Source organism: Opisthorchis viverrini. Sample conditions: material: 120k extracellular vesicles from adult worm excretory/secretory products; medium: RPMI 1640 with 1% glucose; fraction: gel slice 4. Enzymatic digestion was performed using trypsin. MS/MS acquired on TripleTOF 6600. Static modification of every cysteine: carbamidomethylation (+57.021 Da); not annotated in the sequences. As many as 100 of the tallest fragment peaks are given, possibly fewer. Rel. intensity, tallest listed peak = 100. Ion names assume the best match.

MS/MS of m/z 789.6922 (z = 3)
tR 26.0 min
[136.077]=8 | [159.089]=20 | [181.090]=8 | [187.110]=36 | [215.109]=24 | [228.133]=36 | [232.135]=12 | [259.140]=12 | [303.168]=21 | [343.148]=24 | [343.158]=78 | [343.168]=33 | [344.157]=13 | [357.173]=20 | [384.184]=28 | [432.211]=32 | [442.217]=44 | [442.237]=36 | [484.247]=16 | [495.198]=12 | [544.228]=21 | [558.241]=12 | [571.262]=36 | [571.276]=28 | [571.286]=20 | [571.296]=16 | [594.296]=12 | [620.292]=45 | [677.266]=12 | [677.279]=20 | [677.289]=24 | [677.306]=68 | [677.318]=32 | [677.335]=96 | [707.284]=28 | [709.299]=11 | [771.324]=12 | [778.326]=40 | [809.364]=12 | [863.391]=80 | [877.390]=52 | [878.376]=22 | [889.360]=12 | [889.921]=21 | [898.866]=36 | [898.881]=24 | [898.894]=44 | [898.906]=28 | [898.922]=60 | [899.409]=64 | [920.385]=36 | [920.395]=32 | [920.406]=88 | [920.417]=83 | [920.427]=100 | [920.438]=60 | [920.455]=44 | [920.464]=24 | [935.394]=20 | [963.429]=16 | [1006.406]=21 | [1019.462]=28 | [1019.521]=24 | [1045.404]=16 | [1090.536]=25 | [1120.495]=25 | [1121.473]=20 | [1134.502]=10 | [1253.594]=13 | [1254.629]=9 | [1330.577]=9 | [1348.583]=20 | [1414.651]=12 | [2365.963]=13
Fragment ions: 620.292 is y6, 677.318 is y7 +G, 863.391 is y8 +W, 432.211 is y8++, 920.427 is y9 +G, 1090.536 is y11 +AV, 1253.594 is y12 +Y, 898.906 is y17++, 963.429 is y18++ +E, 343.158 is b3 +DVQ, 442.237 is b4 +V, 571.276 is b5 +E, 1348.583 is b12, 809.364 is b8-NH3, 1330.577 is b12-H2O, 187.110 is a2, 228.133 is internal AVG, 707.284 is internal PGTQCY, 136.077 is imm(Y), 159.089 is imm(W)
Call: DVQVEPGTQCYAVGWGSTEAGR
Match confidence: 0.90
Modified residues: only the fixed ones
Elemental formula: C100H151N29O36S
Calculated mass: 2366.0597 Da
Precursor mass error: -2.1 ppm
Intensity explained: 30%
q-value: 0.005
Observed mass: 2366.055 Da